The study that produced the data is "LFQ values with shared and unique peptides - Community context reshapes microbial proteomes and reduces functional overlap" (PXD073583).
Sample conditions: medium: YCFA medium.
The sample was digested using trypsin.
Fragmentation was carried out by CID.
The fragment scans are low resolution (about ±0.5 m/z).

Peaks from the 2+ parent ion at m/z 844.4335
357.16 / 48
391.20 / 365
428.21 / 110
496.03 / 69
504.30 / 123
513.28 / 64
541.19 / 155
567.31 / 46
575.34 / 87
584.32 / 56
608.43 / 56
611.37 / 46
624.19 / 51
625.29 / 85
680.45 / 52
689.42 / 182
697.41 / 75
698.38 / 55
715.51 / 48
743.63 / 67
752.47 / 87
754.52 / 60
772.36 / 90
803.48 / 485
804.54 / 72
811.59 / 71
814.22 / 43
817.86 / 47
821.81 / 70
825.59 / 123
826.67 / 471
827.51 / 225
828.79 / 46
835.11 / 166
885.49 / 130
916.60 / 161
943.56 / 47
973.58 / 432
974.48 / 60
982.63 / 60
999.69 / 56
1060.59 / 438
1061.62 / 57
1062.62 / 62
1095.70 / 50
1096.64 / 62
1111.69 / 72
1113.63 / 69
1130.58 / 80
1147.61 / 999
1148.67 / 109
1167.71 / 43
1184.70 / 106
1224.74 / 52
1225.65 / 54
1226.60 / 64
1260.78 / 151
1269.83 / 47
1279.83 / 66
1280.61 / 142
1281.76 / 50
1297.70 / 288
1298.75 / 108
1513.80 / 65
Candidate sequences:
  ALNEISSGLNNAISER - 99%
Mods: none | Elemental formula: C69H118N22O27 | Calculated mass: 1686.8537 Da | Precursor error: -0.7 ppm | Bonds covered: 12 of 15 | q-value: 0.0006 | Species: Butyrivibrio fibrisolvens | Measured neutral mass: 1686.852 Da | Residues whose order the peaks leave open: A1-L2, N3-E4, S14-E15
Assigned peaks:
391.20 → y3+
428.21 → b4+
504.30 → y4+
513.28 → a5+
541.19 → b5+
575.34 → y5+
611.37 → b6-NH3+
689.42 → y6+
697.41 → b7-H2O+
715.51 → b7+
752.47 → y14++
754.52 → b8-H2O+
772.36 → b8+
803.48 → y7+
804.54 → y7+ 13C
885.49 → b9+
916.60 → y8+
973.58 → y9+
974.48 → y9+ 13C
982.63 → b10-NH3+
999.69 → b10+
1060.59 → y10+
1061.62 → y10+ 13C
1095.70 → b11-H2O+
1096.64 → b11-NH3+
1113.63 → b11+
1130.58 → y11-NH3+
1147.61 → y11+
1148.67 → y11+ 13C
1167.71 → b12-NH3+
1184.70 → b12+
1260.78 → y12+
1279.83 → b13-H2O+
1280.61 → b13-NH3+
1281.76 → b13-NH3+ 13C
1297.70 → b13+
1298.75 → b13+ 13C
1513.80 → b15+